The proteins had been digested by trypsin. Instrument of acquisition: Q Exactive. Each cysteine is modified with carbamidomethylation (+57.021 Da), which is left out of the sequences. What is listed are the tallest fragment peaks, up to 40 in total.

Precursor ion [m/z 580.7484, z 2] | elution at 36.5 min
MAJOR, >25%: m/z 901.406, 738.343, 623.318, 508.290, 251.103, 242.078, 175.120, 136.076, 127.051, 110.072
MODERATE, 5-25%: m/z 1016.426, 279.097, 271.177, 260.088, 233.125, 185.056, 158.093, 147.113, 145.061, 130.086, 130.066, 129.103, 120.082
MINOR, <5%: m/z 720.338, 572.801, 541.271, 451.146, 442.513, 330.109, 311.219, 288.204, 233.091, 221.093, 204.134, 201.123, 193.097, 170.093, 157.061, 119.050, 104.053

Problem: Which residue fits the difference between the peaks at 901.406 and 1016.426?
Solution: Peak-to-peak difference 115.020; matches aspartate (D), residue mass 115.027.

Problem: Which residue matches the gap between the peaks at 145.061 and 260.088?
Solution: The difference is 115.027, which corresponds to aspartate (D), residue mass 115.027.

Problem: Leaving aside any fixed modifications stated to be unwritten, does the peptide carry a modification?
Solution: Negative.

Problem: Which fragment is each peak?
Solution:
m/z 175.120: y1 +R
m/z 288.204: y2 +L
m/z 508.290: y4 +GY
m/z 623.318: y5 +D
m/z 738.343: y6 +D
m/z 901.406: y7 +Y
m/z 1016.426: y8 +D
m/z 145.061: b2 +GS
m/z 260.088: b3 +D
m/z 158.093: y1-NH3
m/z 271.177: y2-NH3
m/z 720.338: y6-H2O
m/z 127.051: b2-H2O
m/z 242.078: b3-H2O
m/z 193.097: internal-GY-CO
m/z 221.093: internal-GY
m/z 251.103: internal-DY-CO
m/z 279.097: internal-DY
m/z 451.146: internal-YDDG
m/z 136.076: Y immonium

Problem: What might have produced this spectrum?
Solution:
1) GSDYDDGYLR, confident, 99%

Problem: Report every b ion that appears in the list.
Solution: b2 and b3.

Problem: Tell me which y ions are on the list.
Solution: y1, y2, y4, y5, y6, y7 and y8.